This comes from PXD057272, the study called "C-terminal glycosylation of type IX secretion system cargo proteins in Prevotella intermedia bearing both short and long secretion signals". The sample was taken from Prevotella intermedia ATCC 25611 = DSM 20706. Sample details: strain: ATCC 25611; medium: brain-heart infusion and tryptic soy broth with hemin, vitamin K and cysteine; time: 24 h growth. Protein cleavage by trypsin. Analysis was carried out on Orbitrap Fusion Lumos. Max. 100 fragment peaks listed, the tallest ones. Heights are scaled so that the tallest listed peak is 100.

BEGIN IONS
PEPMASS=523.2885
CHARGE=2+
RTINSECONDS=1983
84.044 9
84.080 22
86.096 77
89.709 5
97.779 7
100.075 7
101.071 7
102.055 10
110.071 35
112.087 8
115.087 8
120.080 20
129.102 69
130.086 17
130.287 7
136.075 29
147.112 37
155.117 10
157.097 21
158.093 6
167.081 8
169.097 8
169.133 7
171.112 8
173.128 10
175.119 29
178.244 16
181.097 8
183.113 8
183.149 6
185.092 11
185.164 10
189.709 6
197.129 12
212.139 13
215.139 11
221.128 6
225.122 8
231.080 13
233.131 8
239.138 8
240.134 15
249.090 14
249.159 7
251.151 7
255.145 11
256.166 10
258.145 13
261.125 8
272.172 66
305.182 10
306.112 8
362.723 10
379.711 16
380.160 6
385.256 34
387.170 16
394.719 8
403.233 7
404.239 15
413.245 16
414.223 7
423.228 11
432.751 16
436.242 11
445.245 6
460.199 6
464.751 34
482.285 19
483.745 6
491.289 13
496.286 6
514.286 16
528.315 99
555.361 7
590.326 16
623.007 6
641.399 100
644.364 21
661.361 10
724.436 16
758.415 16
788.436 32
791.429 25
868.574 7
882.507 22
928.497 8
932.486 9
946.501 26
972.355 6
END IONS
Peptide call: VGTM[+15.9949]IE[+14.0157]IPR
Confidence: 0.90
Chemical formula: C45H80N12O14S | Calculated mass: 1044.5638 Da | Backbone bonds with an ion: 8 of 8 | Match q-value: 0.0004 | Neutral mass: 1044.562 Da
Peak annotations: 86.096 (imm(L/I)), 112.087 (imm(R-NH3)), 129.102 (a2), 157.097 (b2), 158.093 (y1-NH3), 175.119 (y1), 231.080 (internal TM[+15.9949]-H2O), 233.131 (internal M[+15.9949]I-CO), 240.134 (b3-H2O), 249.090 (internal TM[+15.9949]), 255.145 (y2-NH3), 258.145 (b3), 261.125 (internal M[+15.9949]I), 272.172 (y2), 306.112 (internal GTM[+15.9949]), 362.723 (y6-CH4SO++), 385.256 (y3), 387.170 (b4-H2O), 394.719 (y6++), 413.245 (y7-CH4SO++), 436.242 (y7-H2O++), 445.245 (y7++), 464.751 (y8-H2O++), 491.289 (precursor-CH4SO++), 514.286 (precursor-H2O++), 528.315 (y4), 641.399 (y5), 724.436 (y6-CH4SO), 788.436 (y6), 882.507 (y8-CH4SO), 928.497 (y8-H2O), 946.501 (y8)